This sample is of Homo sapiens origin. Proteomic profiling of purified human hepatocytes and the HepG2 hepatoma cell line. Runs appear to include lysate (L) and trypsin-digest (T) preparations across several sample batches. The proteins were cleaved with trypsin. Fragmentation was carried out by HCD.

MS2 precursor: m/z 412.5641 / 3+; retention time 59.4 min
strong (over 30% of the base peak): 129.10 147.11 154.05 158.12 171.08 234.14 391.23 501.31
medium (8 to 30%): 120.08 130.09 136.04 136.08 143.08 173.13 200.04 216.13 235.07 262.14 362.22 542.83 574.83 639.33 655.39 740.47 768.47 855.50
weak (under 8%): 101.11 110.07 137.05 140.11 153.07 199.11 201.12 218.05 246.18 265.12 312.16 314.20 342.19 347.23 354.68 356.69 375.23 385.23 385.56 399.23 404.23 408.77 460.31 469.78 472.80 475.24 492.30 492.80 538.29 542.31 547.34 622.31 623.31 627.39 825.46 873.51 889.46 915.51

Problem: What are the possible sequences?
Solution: SM(ox)GQRLSLISK
How sure: very strong, 99%

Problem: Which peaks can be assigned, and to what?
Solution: 501.31 = y(9)++ | 391.23 = precursor-CH4SO+++ | 129.10 = y(1)-H2O | 234.14 = y(2) | 147.11 = y(1) | 171.08 = b(2)-CH4SO | 130.09 = y(1)-NH3 | 216.13 = y(2)-H2O | 574.83 = y(10)++ | 542.83 = y(10)-CH4SO++ | 235.07 = b(2) | 347.23 = y(3) | 825.46 = b(8)-CH4SO | 472.80 = y(8)++ | 492.30 = y(9)-H2O++ | 492.80 = y(9)-NH3++ | 889.46 = b(8) | 547.34 = y(5) | 460.31 = y(4) | 342.19 = int(GQR) | 408.77 = y(7)++ | 101.11 = immonium K

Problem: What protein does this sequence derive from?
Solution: Trifunctional enzyme subunit beta, mitochondrial (HADHB, P55084), residues 191 to 201.

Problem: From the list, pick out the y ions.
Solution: y1, y2, y3, y4, y5, y7, y8, y9 and y10.

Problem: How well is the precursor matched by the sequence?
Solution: Computed m/z 412.5641, giving +0.1 ppm error.

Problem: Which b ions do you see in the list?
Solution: b2 and b8.